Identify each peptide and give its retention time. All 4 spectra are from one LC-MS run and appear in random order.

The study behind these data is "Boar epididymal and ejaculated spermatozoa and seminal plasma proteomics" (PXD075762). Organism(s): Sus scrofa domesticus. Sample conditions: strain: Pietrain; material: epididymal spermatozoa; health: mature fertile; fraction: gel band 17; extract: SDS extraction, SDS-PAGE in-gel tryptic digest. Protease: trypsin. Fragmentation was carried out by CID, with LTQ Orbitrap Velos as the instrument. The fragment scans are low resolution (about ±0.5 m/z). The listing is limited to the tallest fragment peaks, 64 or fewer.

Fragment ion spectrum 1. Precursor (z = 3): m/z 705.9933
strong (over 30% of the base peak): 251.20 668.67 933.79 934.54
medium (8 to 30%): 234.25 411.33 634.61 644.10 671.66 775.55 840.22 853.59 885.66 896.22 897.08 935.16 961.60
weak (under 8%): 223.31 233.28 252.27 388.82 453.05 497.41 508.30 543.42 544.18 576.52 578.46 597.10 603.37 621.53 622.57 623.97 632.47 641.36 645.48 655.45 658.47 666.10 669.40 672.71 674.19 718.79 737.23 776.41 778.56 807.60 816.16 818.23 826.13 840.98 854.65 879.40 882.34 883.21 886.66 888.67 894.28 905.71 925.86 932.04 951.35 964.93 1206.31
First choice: LHC(+57.02)AGRPLSYWMTGC(+57.02)HLG
ID confidence: secure
Runners-up: nothing close
Marked peaks: {"y5": 543.42, "y8": 961.60, "y14(2+)": 818.23, "y15(2+)": 853.59, "y16(2+)": 933.79, "y17(3+)": 668.67, "b2": 251.20, "b3": 411.33, "b8": 905.71, "b10(2+)": 578.46, "b11(2+)": 671.66, "b14(2+)": 816.16, "b15(2+)": 896.22, "b2-H2O": 233.28, "b2-NH3": 234.25, "b8-NH3": 888.67, "a2": 223.31, "y7 or b7-NH3": 775.55}
Eluted at 50.8 min

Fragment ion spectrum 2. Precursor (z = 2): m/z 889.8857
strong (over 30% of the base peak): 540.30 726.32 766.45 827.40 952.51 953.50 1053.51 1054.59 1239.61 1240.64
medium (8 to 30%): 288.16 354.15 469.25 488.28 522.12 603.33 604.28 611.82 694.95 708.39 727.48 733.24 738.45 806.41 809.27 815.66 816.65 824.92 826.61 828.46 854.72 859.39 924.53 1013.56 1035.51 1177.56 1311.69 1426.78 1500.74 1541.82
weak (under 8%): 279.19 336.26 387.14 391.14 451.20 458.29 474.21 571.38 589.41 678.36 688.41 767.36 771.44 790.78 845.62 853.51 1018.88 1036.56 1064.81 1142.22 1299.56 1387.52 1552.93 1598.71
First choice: ARYPDYSVTWADDGY
ID confidence: secure
Runners-up: nothing close
Marked peaks: {"y3": 354.15, "y4": 469.25, "y5": 540.30, "y6": 726.32, "y7": 827.40, "y9": 1013.56, "y14(2+)": 854.72, "b3": 391.14, "b4": 488.28, "b5": 603.33, "b6": 766.45, "b7": 853.51, "b8": 952.51, "b9": 1053.51, "b10": 1239.61, "y3-H2O": 336.26, "y4-H2O": 451.20, "y6-H2O": 708.39, "y7-H2O": 809.27, "b9-H2O": 1035.51, "a6": 738.45, "a8": 924.53, "b5 13C": 604.28, "y6 13C": 727.48, "b6 13C": 767.36, "y7 13C": 828.46, "b8 13C": 953.50, "b9 13C": 1054.59, "b10 13C": 1240.64}
Eluted at 62.8 min

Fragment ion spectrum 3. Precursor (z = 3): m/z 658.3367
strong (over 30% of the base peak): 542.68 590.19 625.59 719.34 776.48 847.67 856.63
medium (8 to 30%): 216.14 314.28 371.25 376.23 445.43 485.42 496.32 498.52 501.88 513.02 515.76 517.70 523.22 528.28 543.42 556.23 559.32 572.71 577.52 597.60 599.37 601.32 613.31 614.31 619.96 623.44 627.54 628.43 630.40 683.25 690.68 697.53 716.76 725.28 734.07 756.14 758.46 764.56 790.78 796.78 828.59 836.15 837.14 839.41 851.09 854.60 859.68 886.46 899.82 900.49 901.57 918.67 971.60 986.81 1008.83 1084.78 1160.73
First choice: ANLEKAQSELLGAADEASR
ID confidence: secure
Runners-up: nothing close
Marked peaks: {"y5": 577.52, "y7": 719.34, "y8": 776.48, "y10(2+)": 501.88, "b6": 627.54, "b6(2+)": 314.28, "b9": 971.60, "b10": 1084.78, "b10(2+)": 542.68, "b17(2+)": 856.63, "y6-H2O": 630.40, "y8-H2O": 758.46, "b17-H2O(2+)": 847.67, "y16(3+) or y5-H2O": 559.32}
Eluted at 51.1 min

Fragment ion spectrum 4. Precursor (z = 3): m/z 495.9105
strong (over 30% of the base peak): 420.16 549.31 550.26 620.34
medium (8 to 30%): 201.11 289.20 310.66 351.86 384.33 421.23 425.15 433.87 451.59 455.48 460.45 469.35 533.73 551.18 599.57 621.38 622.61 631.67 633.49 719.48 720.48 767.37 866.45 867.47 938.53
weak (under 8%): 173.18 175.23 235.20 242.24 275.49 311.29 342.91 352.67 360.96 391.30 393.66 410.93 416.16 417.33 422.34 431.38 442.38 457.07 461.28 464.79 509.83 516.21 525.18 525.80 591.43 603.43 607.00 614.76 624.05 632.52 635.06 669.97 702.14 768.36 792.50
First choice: LKFNESFAEMNR
ID confidence: secure
Runners-up: nothing close
Marked peaks: {"y1": 175.23, "y2": 289.20, "y3": 420.16, "y4": 549.31, "y5": 620.34, "y5(2+)": 310.66, "y6": 767.37, "y6(2+)": 384.33, "b2": 242.24, "b6": 719.48, "b7": 866.45, "b7(2+)": 433.87, "b8(2+)": 469.35, "b9(2+)": 533.73, "b10(2+)": 599.57, "b8-H2O(2+)": 460.45, "y3 13C": 421.23, "y4 13C": 550.26, "y5 13C": 621.38, "b6 13C": 720.48, "b7 13C": 867.47}
Eluted at 44.7 min